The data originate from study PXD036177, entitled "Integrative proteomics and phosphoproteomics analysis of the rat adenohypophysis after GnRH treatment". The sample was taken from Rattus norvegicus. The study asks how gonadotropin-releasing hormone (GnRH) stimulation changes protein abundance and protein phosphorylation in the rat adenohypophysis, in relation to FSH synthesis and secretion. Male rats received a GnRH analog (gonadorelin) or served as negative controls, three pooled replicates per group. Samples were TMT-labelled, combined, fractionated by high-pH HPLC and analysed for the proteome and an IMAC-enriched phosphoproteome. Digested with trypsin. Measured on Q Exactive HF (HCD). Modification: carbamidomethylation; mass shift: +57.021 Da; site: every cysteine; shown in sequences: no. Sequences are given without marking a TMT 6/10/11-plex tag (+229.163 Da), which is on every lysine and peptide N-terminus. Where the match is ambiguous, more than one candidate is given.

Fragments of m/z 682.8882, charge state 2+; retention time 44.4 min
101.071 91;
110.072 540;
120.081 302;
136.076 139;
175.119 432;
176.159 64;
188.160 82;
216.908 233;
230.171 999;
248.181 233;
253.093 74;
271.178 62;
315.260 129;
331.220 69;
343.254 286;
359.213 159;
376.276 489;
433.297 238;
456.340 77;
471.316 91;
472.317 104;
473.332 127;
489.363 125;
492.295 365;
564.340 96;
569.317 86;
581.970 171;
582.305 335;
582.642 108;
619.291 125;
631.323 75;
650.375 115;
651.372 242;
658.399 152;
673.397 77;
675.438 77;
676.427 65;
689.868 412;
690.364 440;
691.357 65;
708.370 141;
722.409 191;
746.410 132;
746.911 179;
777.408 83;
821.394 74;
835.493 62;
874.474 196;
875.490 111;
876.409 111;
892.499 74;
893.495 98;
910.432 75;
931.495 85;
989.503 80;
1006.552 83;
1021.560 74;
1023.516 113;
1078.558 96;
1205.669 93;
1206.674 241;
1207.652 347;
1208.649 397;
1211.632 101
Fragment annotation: 376.276 (y_1); 489.363 (y_2); 675.438 (y_3); 1006.552 (y_6); 359.213 (b_1); 619.291 (b_3); 876.409 (b_5); 989.503 (b_6); 331.220 (a_1); 230.171 (tag ion)
Best candidate: EMEAWLK
Conf.: 90%
Modifications: only the fixed ones; Calculated mass: 1363.7576 Da; Intensity explained: 20%; Order not fixed by the main ion series: M2-E3